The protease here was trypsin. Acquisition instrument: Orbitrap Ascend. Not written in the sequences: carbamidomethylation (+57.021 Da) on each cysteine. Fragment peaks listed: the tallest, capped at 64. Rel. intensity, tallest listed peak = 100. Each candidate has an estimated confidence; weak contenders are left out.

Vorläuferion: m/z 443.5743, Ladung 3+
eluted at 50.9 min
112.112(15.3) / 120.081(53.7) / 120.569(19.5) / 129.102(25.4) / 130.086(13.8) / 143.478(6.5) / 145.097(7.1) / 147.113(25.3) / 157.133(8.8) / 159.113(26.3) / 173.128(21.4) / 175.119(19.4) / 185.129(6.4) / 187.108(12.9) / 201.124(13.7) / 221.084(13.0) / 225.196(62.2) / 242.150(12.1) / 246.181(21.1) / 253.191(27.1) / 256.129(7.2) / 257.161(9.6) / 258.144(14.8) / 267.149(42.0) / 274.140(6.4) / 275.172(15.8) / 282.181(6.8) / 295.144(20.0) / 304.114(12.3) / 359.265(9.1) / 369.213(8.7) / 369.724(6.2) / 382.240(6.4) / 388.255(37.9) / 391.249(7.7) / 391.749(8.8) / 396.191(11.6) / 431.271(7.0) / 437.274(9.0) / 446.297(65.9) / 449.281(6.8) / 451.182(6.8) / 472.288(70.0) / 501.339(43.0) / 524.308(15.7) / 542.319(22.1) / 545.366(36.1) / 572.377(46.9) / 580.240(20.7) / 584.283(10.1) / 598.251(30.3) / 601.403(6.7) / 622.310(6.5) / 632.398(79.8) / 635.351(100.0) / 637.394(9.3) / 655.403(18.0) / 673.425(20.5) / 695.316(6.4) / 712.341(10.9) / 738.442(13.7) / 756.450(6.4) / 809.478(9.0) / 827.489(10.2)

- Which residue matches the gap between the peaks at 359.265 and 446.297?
  They sit 87.032 apart, and that matches serine (S) (residue mass 87.032).

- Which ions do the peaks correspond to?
  147.113: y1
246.181: y2
359.265: y3
446.297: y4
545.366: y5
632.398: y6
295.144: b2
396.191: b3
598.251: b5
129.102: y1-H2O
130.086: y1-NH3
580.240: b5-H2O
267.149: a2
256.129: internal-SVS-H2O
274.140: internal-SVS
304.114: internal-TSD
451.182: internal-FTSD
120.081: F immonium

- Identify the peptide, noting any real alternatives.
  FFTSDVSVSLVK
Confidence: near certain, 99%
Other possibilities: nothing close

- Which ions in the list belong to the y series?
  y1, y2, y3, y4, y5 and y6.

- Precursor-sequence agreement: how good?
  Against the calculated m/z of 443.5747, the error is -1.0 ppm.